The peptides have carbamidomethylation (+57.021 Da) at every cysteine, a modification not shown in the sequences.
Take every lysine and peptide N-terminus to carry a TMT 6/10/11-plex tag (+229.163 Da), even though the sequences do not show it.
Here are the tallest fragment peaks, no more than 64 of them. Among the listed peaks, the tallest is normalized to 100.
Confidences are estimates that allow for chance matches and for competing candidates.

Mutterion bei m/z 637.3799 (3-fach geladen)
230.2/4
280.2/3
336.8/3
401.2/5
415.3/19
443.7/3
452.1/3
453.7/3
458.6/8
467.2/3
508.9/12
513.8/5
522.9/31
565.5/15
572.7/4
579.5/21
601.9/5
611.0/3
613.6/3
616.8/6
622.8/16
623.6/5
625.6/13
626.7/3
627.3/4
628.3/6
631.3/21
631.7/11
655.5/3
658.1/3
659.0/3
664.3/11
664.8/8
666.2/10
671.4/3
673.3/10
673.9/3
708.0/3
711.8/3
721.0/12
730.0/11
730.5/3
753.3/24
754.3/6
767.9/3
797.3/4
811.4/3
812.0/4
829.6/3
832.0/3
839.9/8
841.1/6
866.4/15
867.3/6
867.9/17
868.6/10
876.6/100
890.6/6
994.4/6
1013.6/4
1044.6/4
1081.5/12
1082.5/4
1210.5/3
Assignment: KLESQISTLYGGR, 99%
Mods: only the fixed ones
Calculated mass: 1909.1039 Da
Neutral mass: 1909.118 Da
Stretches of unproven order: K1-L2, Y10-G11
Identified fragments: 415.3 [b3^2+], 452.1 [y4], 458.6 [b4^2+], 522.9 [b5^2+], 579.5 [b6^2+], 622.8 [b7^2+], 631.3 [parent-H2O^3+], 664.3 [b8-H2O^2+], 666.2 [y6], 673.3 [b8^2+], 721.0 [b9-H2O^2+], 730.0 [b9^2+], 753.3 [y7], 754.3 [y7 isotope], 829.6 [b3], 839.9 [b11^2+], 866.4 [y8], 867.3 [y8 isotope], 868.6 [b12^2+], 994.4 [y9], 1044.6 [b5], 1081.5 [y10], 1082.5 [y10 isotope], 1210.5 [y11]

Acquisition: The sample material stems from Escherichia coli. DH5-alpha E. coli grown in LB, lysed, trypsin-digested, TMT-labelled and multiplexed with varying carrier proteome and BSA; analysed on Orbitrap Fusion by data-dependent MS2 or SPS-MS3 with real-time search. Sample details: strain: DH5-alpha; material: cell lysate digest; medium: LB broth. enzyme=trypsin. Run on Orbitrap Fusion, fragmented with CID. Fragment tolerance: 0.5 m/z.